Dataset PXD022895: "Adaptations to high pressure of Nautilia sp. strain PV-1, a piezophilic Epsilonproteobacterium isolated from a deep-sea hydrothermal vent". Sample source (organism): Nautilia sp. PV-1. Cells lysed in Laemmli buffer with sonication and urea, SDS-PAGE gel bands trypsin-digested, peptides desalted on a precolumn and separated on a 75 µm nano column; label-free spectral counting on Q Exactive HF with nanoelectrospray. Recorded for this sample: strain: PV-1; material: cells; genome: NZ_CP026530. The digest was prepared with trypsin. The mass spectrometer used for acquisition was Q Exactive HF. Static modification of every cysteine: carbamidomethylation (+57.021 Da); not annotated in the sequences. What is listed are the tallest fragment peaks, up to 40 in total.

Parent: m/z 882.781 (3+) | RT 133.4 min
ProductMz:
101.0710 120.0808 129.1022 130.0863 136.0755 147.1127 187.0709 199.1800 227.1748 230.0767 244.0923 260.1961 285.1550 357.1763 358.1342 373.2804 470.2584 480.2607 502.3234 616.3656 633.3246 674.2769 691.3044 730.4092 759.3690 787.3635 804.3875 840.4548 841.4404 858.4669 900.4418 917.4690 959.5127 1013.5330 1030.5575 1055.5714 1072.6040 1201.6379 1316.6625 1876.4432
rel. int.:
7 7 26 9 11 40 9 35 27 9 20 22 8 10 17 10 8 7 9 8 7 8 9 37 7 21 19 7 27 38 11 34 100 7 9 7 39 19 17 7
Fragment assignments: 959.5127 -> y8, 147.1127 -> y1, 1072.6040 -> y9, 858.4669 -> y7, 730.4092 -> y6, 199.1800 -> a2, 917.4690 -> b8, 227.1748 -> b2, 841.4404 -> y7-NH3, 129.1022 -> y1-H2O, 260.1961 -> y2, 787.3635 -> b7-NH3, 244.0923 -> int(DQ), 1201.6379 -> y10, 804.3875 -> b7, 1316.6625 -> y11, 358.1342 -> int(NNE), 136.0755 -> imm(Y), 900.4418 -> b8-NH3, 373.2804 -> y3, 357.1763 -> int(IDQ), 502.3234 -> y4, 230.0767 -> int(ND), 1030.5575 -> b9, 130.0863 -> y1-NH3, 187.0709 -> int(GE), 285.1550 -> int(GNL), 616.3656 -> y5, 470.2584 -> b4, 1013.5330 -> b9-NH3, 480.2607 -> y8²⁺, 1055.5714 -> y9-NH3, 101.0710 -> imm(Q), 633.3246 -> b5, 840.4548 -> y7-H2O
Match: IIDQYGNLLGENDELTQNNELLK (high)
Molecular formula: C114H184N30O42
Calculated monoisotopic mass: 2645.3184 Da
Matched intensity: 95%
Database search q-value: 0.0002
Protein match: Flagellar M-ring protein (fliF, B9LA40)
Location: 213-235
Measured neutral mass: 2645.321 Da